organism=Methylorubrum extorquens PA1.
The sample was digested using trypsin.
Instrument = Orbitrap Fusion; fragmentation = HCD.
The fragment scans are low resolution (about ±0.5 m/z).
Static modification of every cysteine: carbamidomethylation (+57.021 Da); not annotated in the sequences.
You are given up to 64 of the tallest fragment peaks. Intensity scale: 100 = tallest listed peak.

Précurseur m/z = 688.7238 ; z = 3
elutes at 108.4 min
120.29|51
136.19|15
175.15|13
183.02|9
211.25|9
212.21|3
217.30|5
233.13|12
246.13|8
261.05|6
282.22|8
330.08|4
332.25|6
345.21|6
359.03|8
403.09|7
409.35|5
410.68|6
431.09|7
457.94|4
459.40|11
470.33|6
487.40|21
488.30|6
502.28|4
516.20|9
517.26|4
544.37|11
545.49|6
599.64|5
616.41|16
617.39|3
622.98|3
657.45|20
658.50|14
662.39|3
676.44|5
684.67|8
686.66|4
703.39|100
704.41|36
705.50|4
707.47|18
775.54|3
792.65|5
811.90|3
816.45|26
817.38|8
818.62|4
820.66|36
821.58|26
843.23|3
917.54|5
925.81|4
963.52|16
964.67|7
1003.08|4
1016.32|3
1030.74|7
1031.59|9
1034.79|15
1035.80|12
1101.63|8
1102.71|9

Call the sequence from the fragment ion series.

Given a precursor m/z of 688.7238 and a charge of 3+, the neutral mass equals 2063.150 Da.

The y series goes from the C-terminus, and its starting value is water plus a proton (19.018):
y1 175.15: +156.13 = R
y2 246.13: +70.98 = A
y4 487.40: +241.27 = possibly K/Q + L/I (order not shown)
y5 616.41: +129.01 = E
y6 703.39: +86.98 = S
y7 816.45: +113.06 = L/I
y8 963.52: +147.07 = F
y9 1034.79: +71.27 = A
What remains between the final y ion and the whole peptide (MH+)? 1029.37 = a stretch that the mass alone does not identify

Reading from the N-terminal end, the b series starts at a proton (1.007):
b2 211.25: +210.24 = possibly L/I + P (order not shown)
b ion 544.37: +333.12 = possibly F + W, or M(+15.99) + W (order not shown)
b ion 657.45: +113.08 = L/I
b ion 820.66: +163.21 = Y
b ion 917.54: +96.88 = P
b ion 1030.74: +113.20 = L/I
b ion 1101.63: +70.89 = A

These steps get as far as (210.24 Da)(333.12 Da)LYPLAFLSE(241.27 Da)AR, leaving the gaps open. L = Leu or Ile.

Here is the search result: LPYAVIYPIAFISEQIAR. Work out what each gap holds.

- LP: calculated 210.137, observed 210.24
- YAV: calculated 333.169, observed 333.12
- QI: calculated 241.143, observed 241.27
The peptide's calculated mass is 2063.146 Da.

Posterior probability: 0.99
Peak annotations: 703.39 [y6], 120.29 [imm. F], 820.66 [b7], 816.45 [y7], 487.40 [y4], 657.45 [b6], 616.41 [y5], 963.52 [y8], 1034.79 [y9], 136.19 [imm. Y], 175.15 [y1], 1035.80 [y9 isotope], 544.37 [b5], 459.40 [b8++], 211.25 [b2], 516.20 [b9++], 246.13 [y2], 817.38 [y7 isotope], 1101.63 [b10], 1030.74 [b9], 964.67 [y8 isotope], 470.33 [y4-NH3], 488.30 [y4 isotope], 917.54 [b8], 622.98 [y11++], 617.39 [y5 isotope]